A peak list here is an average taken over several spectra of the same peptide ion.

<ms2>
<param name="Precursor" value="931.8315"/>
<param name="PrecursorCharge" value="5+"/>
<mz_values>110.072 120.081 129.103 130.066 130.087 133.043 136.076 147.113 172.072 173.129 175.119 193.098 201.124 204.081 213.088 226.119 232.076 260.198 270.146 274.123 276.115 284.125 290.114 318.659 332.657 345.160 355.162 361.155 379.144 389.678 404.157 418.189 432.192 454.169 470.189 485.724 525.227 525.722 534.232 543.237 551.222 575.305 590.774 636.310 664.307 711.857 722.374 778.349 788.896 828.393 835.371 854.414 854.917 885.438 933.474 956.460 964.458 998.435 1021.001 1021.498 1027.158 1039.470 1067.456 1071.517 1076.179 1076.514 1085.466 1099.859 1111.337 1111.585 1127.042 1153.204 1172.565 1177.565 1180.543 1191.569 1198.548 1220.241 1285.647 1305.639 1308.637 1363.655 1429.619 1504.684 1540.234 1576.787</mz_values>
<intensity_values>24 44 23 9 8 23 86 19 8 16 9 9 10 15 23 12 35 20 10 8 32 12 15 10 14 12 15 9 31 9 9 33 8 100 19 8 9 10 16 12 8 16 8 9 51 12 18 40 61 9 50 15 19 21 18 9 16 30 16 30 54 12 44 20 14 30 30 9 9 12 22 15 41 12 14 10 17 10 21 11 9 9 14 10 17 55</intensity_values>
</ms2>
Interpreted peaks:
| m/z | ion |
|---|---|
| 454.169 | b4 |
| 136.076 | immonium Y |
| 788.896 | y13(2+) |
| 1576.787 | y13 |
| 664.307 | b6 |
| 835.371 | b8 |
| 120.081 | immonium F |
| 1067.456 | b10-18 |
| 1172.565 | y9 |
| 778.349 | b7 |
| 232.076 | internal C(cam)A |
| 418.189 | b8(2+) |
| 276.115 | b5(2+) |
| 379.144 | internal C(cam)AF |
| 1076.514 | y28(3+)+i |
| 998.435 | b9 |
| 1021.498 | y17(2+)+i |
| 1085.466 | b10 |
| 110.072 | immonium H |
| 133.043 | immonium C(cam) |
| 213.088 | internal PD |
| 129.103 | y1-18 |
| 1127.042 | y19(2+) |
| 1285.647 | y10 |
| 885.438 | y7 |
| 1071.517 | y8 |
| 260.198 | y2 |
| 147.113 | y1 |
| 854.917 | y14(2+)+i |
| 470.189 | internal PDAAD |
| 722.374 | y6 |
| 1198.548 | b11 |
| 173.129 | internal SI-28 |
| 534.232 | b10-18(2+) |
| 1021.001 | y17(2+) |
| 575.305 | y5 |
| 964.458 | y16(2+) |
| 854.414 | y14(2+) |
| 1153.204 | y30(3+) |
| 355.162 | internal PDAA |
| 204.081 | internal C(cam)A-28 |
| 1180.543 | b11-18 |
| 332.657 | b6(2+) |
| 1076.179 | y28(3+) |
| 1429.619 | b13 |
| 284.125 | internal PDA |
| 345.160 | internal IC(cam)A |
| 543.237 | b10(2+) |
| 1177.565 | y20(2+) |
| 711.857 | y11(2+) |
| 1305.639 | y22(2+) |
| 201.124 | internal SI |
| 956.460 | y25(3+) |
| 1099.859 | y29(3+) |
| 361.155 | internal SIC(cam) |
| 636.310 | a6 |
| 389.678 | b7(2+) |
| 130.087 | y1-17 |
| 274.123 | internal IC(cam) |
| 551.222 | b5 |
| 172.072 | internal NG |
| 432.192 | internal SIC(cam)A |
| 590.774 | b11-18(2+) |
Proposed peptides:
* HSDNPLNGYSIC(cam)AFPDAADKQTPDIGYMPGHLTWYFGEELK [0.99]
Explained intensity: 84%
Cleavages seen: 27 of 40

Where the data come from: This one is from Escherichia coli. Fragmented by HCD.